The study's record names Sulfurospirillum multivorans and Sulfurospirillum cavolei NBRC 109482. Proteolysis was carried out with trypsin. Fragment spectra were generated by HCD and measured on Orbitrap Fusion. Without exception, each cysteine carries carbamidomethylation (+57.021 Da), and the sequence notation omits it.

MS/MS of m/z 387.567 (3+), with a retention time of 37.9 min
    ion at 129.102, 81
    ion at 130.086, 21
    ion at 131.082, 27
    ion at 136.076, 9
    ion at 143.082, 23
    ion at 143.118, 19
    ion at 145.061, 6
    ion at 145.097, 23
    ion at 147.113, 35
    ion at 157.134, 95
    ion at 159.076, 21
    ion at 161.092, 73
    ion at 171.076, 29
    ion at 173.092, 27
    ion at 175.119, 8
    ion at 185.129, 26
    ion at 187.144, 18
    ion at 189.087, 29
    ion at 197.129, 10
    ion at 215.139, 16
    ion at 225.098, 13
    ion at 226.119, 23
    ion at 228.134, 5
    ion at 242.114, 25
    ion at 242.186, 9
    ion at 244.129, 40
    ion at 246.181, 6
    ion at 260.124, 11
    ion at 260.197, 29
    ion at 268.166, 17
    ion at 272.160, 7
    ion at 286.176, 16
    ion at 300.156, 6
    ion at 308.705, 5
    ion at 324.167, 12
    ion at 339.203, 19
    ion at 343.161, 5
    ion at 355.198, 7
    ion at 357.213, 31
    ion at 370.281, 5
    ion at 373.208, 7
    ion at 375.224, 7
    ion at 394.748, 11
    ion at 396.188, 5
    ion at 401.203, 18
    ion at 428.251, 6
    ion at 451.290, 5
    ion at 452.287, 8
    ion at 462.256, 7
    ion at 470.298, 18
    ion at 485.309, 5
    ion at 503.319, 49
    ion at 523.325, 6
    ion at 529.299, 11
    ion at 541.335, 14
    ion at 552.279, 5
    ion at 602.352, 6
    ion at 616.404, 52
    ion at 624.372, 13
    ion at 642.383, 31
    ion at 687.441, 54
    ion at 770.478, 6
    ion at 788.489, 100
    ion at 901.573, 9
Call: TSAITALDKLK
How sure: 99%
Elemental formula: C51H93N13O17
Theoretical neutral mass: 1159.6812 Da
Share of listed intensity explained: 81%
Cleavages seen: 8 of 10
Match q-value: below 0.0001
Source protein: Hydrogenase 4 maturation protease (hyfK, A0AA86DYU5)
Observed mass: 1159.679 Da
Order not fixed by the main ion series: T1-S2, D8-K9
Ions assigned:
788.489 y7
157.134 int(AI-CO)
129.102 y1-H2O
161.092 a2
687.441 y6
616.404 y5
503.319 y4
244.129 int(DK)
147.113 y1
357.213 int(LDK)
171.076 b2-H2O
189.087 b2
260.197 y2
131.082 int(SA-CO)
173.092 int(TA)
185.129 int(AI)
242.114 b3-H2O
145.097 int(TA-CO)
159.076 int(SA)
130.086 y1-NH3
470.298 int(LDKL)
187.144 int(IT-CO)
401.203 int(TALD)
268.166 int(AIT-H2O)
215.139 int(IT)
286.176 int(AIT)
394.748 y7++
260.124 b3
197.129 int(IT-H2O)
901.573 y8
242.186 y2-H2O
355.198 b4-H2O
373.208 b4
272.160 int(SAI)
770.478 y7-H2O
428.251 int(ALDK)
300.156 int(ALD)
485.309 y4-H2O
370.281 y3-H2O
451.290 y8++
308.705 y5++